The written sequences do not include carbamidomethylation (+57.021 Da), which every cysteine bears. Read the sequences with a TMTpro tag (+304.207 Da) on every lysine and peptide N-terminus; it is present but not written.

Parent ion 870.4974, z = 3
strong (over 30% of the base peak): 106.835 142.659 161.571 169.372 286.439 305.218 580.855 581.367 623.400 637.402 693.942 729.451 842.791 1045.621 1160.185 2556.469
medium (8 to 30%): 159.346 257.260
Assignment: YM[Oxidation]KLIVAADDNQTAK (uncertain)
Precursor neutral mass: 2608.470 Da
Matched peaks: 623.40 y3, 580.86 b4^2+, 637.40 b5^2+

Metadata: The sample derives from Mus musculus. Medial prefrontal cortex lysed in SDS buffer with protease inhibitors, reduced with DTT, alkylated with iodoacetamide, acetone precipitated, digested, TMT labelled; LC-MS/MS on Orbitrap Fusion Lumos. Experimental condition: material: medial prefrontal cortex. The enzyme used for digestion was trypsin. Instrument for these spectra: Orbitrap Fusion Lumos.